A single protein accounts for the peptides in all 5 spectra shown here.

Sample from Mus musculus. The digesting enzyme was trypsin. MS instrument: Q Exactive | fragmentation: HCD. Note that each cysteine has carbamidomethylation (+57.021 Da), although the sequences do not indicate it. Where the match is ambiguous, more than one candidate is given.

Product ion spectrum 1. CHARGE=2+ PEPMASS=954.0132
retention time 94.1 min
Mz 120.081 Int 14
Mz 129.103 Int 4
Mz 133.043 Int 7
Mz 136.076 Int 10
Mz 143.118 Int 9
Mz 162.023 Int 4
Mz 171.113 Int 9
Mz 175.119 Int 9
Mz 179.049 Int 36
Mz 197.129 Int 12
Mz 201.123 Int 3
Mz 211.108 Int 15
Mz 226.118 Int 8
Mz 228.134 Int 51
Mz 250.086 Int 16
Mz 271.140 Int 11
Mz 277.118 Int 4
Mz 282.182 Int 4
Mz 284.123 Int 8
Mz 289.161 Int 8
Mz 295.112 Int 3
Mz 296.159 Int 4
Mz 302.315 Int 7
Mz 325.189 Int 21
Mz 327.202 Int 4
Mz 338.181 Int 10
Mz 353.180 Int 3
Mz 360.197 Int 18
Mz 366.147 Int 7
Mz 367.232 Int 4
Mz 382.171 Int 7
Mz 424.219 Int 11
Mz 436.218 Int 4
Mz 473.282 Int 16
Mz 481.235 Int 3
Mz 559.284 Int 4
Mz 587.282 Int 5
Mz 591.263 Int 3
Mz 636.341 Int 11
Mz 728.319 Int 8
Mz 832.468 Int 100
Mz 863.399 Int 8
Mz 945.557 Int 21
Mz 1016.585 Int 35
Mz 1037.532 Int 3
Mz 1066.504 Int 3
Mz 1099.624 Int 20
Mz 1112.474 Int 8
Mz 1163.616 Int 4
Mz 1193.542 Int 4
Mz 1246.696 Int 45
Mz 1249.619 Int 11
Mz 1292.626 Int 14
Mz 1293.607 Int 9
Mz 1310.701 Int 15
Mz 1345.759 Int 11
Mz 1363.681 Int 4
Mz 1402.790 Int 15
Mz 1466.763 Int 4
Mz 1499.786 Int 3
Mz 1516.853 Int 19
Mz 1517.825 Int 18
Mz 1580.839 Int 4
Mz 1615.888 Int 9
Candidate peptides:
1. VQVNGVFM[+15.9949]ALPVYLAGGR (99%)
Identified fragments:
| m/z | ion |
|---|---|
| 832.468 | y(8) |
| 228.134 | b(2) |
| 1246.696 | y(12)-64 |
| 1016.585 | y(10) |
| 945.557 | y(9) |
| 1099.624 | y(11)-64 |
| 360.197 | y(4) |
| 473.282 | y(5) |
| 1310.701 | y(12) |
| 1402.790 | y(14)-64 |
| 211.108 | b(2)-17 |
| 120.081 | immonium F |
| 197.129 | internal PV |
| 424.219 | b(4)-17 |
| 636.341 | y(6) |
| 271.140 | internal VNG |
| 1345.759 | y(13)-64 |
| 136.076 | immonium Y |
| 1615.888 | y(16)-64 |
| 175.119 | y(1) |
| 289.161 | y(3) |
| 366.147 | internal FM[+15.9949]A |
| 1163.616 | y(11) |
| 1580.839 | y(15) |
| 282.182 | internal ALP |
| 1466.763 | y(14) |
| 327.202 | b(3) |
| 295.112 | internal FM[+15.9949] |
| 481.235 | b(5)-17 |

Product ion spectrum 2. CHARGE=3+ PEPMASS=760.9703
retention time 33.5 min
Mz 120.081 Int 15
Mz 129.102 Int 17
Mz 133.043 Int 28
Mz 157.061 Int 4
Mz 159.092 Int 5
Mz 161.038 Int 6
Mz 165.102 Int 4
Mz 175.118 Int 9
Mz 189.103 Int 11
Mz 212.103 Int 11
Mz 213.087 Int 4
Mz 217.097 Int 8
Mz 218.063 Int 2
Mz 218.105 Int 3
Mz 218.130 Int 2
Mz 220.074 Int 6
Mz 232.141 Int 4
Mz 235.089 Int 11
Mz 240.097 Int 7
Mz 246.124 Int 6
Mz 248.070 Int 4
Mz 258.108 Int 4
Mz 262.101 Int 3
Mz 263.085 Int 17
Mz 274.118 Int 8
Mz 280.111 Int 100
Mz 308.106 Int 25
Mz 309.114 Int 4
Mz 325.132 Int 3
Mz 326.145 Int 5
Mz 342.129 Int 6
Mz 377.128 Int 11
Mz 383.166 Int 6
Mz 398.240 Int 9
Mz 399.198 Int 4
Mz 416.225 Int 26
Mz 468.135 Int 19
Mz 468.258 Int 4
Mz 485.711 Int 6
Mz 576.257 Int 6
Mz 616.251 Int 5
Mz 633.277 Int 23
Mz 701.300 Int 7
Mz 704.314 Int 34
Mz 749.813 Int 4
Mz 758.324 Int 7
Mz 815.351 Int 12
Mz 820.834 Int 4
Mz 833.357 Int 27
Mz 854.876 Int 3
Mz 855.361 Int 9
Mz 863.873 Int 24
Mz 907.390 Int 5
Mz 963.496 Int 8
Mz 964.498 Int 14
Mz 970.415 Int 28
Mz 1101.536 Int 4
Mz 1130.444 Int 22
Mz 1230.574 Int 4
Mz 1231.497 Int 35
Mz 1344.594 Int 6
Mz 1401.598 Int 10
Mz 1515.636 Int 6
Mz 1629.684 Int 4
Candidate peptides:
1. CFCSPNNGLTCHEAGCPSGR (99%)
Identified fragments:
| m/z | ion |
|---|---|
| 280.111 | a(2) |
| 1231.497 | y(11) |
| 704.314 | y(7) |
| 133.043 | a(1) |
| 970.415 | y(9) |
| 833.357 | y(8) |
| 416.225 | y(4) |
| 308.106 | b(2) |
| 863.873 | y(16)(2+) |
| 633.277 | y(6) |
| 1130.444 | y(10) |
| 468.135 | b(3) |
| 120.081 | immonium F |
| 815.351 | y(15)(2+) |
| 212.103 | internal PN |
| 1401.598 | y(13) |
| 175.118 | y(1) |
| 855.361 | y(16)-17(2+) |
| 758.324 | y(14)(2+) |
| 701.300 | y(13)(2+) |
| 240.097 | internal EAG-18 |
| 576.257 | y(5) |
| 220.074 | internal CS-28 |
| 1515.636 | y(14) |
| 383.166 | internal PNNG |
| 485.711 | y(9)(2+) |
| 616.251 | y(11)(2+) |
| 326.145 | internal PNN |
| 907.390 | y(17)(2+) |
| 232.141 | y(2) |
| 399.198 | y(4)-17 |
| 1629.684 | y(15) |
| 258.108 | internal EAG |
| 248.070 | internal CS |
| 749.813 | y(14)-17(2+) |

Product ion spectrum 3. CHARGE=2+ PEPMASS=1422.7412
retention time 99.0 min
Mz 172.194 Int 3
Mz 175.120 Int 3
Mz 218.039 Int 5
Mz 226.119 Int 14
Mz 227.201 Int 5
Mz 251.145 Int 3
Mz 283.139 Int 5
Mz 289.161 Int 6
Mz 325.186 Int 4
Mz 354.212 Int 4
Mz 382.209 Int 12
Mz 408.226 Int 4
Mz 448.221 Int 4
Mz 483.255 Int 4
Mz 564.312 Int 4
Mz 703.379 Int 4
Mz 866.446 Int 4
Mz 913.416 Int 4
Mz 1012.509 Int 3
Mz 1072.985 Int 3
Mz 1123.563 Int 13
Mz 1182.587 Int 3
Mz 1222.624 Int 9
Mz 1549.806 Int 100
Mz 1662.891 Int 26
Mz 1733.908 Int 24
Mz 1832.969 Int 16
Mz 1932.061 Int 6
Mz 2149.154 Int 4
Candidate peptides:
1. GPQVTVDSEVVALPMVVGSIYITAENR (99%)
Identified fragments:
| m/z | ion |
|---|---|
| 1549.806 | y(14) |
| 1662.891 | y(15) |
| 1733.908 | y(16) |
| 1832.969 | y(17) |
| 226.119 | internal PQ |
| 1123.563 | y(10) |
| 382.209 | b(4) |
| 1222.624 | y(11) |
| 1932.061 | y(18) |
| 289.161 | y(2) |
| 283.139 | b(3) |
| 866.446 | y(7) |
| 913.416 | b(9) |
| 325.186 | internal PQV |
| 483.255 | b(5) |
| 354.212 | a(4) |
| 564.312 | b(6)-18 |
| 703.379 | y(6) |
| 1182.587 | b(12) |
| 1012.509 | b(10) |
| 175.120 | y(1) |

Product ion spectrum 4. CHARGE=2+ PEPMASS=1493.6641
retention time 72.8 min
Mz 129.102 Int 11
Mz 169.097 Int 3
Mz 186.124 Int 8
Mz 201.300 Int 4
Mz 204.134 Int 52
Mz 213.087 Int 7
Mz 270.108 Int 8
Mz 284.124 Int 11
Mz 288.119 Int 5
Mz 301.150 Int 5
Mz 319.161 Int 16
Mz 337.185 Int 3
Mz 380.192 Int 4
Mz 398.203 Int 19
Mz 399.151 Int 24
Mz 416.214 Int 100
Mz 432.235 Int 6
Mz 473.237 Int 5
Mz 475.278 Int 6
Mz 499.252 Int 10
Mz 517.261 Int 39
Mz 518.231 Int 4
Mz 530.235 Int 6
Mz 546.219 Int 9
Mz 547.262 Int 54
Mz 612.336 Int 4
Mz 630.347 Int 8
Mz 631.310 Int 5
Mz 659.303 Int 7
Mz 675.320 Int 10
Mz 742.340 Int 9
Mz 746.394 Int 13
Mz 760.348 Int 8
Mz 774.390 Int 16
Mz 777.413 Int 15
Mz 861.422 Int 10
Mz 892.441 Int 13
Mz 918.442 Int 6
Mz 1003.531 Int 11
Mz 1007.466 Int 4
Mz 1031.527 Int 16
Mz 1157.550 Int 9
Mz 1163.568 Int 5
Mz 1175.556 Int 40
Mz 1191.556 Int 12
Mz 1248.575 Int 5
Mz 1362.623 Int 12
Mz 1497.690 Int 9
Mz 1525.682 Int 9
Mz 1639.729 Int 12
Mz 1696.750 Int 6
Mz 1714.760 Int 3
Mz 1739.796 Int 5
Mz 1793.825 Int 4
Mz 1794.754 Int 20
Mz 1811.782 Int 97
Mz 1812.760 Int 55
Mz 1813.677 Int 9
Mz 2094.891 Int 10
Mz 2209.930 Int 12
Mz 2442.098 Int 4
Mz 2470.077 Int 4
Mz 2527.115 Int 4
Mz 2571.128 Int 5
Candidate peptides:
1. RFQDQVSGLCGNYNGDPADDFLTPDGK (99%)
Identified fragments:
| m/z | ion |
|---|---|
| 416.214 | y(4) |
| 1811.782 | b(16) |
| 547.262 | b(4) |
| 204.134 | y(2) |
| 1175.556 | y(11) |
| 517.261 | y(5) |
| 399.151 | internal DPAD |
| 1794.754 | b(16)-17 |
| 398.203 | y(4)-18 |
| 1031.527 | b(9) |
| 774.390 | b(6) |
| 319.161 | y(3) |
| 777.413 | y(7) |
| 746.394 | a(6) |
| 892.441 | y(8) |
| 1639.729 | b(14) |
| 1191.556 | b(10) |
| 1362.623 | b(12) |
| 2209.930 | b(20) |
| 1003.531 | a(9) |
| 284.124 | internal DPA |
| 129.102 | y(1)-18 |
| 2094.891 | b(19) |
| 675.320 | b(5) |
| 499.252 | y(5)-18 |
| 861.422 | b(7) |
| 1525.682 | b(13) |
| 546.219 | internal PADDF |
| 1497.690 | a(13) |
| 1157.550 | y(11)-18 |
| 630.347 | y(6) |
| 270.108 | internal GDP |
| 186.124 | y(2)-18 |
| 213.087 | internal DP |
| 659.303 | internal PADDFL |
| 918.442 | b(8) |
| 1696.750 | b(15) |
| 432.235 | b(3) |
| 530.235 | b(4)-17 |
| 301.150 | y(3)-18 |
| 1163.568 | a(10) |
| 2571.128 | b(23) |
| 1248.575 | b(11) |
| 1007.466 | y(9) |
| 2470.077 | b(22) |
| 612.336 | y(6)-18 |
| 169.097 | internal PA |

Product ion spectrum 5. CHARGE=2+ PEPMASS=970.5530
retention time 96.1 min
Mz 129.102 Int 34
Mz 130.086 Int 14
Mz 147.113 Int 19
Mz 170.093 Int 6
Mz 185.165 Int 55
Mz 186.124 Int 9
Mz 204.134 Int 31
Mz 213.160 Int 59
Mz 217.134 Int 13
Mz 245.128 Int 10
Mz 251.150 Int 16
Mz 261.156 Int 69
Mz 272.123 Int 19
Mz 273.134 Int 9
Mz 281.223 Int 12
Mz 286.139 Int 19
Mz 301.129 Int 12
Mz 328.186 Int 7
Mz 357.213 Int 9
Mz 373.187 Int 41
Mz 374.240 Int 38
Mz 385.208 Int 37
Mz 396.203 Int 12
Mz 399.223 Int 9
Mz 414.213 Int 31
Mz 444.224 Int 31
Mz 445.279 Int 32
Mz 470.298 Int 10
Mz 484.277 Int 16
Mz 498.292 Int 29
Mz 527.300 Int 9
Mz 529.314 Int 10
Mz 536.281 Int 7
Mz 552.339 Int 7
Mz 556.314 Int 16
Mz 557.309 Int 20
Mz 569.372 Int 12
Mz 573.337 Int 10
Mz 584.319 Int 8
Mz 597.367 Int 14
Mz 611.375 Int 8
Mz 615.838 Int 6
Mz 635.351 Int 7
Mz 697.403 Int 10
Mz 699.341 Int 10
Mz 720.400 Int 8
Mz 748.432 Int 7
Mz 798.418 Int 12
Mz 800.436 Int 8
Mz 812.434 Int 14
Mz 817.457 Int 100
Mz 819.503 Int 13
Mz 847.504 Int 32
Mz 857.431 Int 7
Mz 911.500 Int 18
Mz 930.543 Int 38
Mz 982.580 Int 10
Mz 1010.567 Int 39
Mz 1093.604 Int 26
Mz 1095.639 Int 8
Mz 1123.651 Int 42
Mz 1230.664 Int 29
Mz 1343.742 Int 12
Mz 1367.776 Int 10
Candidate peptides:
1. VLVDGILHYLPFQALGGK (99%)
Identified fragments:
| m/z | ion |
|---|---|
| 817.457 | y(8) |
| 261.156 | y(3) |
| 213.160 | b(2) |
| 185.165 | a(2) |
| 1123.651 | b(10) |
| 373.187 | internal PFQ |
| 1010.567 | b(9) |
| 930.543 | y(9) |
| 374.240 | y(4) |
| 385.208 | internal LVDG |
| 129.102 | y(1)-18 |
| 445.279 | y(5) |
| 847.504 | b(8) |
| 204.134 | y(2) |
| 444.224 | internal PFQA |
| 414.213 | internal LHY |
| 1230.664 | y(11) |
| 1093.604 | y(10) |
| 557.309 | internal PFQAL |
| 286.139 | internal DGI |
| 147.113 | y(1) |
| 272.123 | internal VDG |
| 484.277 | b(5) |
| 251.150 | internal LH |
| 556.314 | y(6)-17 |
| 130.086 | y(1)-17 |
| 597.367 | b(6) |
| 217.134 | internal PF-28 |
| 301.129 | internal HY |
| 1343.742 | y(12) |
| 245.128 | internal PF |
| 1367.776 | b(12) |
| 573.337 | y(6) |
| 186.124 | y(2)-18 |
| 399.223 | internal DGIL |
| 273.134 | internal HY-28 |
| 527.300 | internal ILHY |
| 357.213 | y(4)-17 |
| 720.400 | y(7) |
| 800.436 | y(8)-17 |
| 328.186 | internal LVD |
| 615.838 | y(11)(2+) |

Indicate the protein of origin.
Mucin-2 (Fcgbpl1, E9PVG8).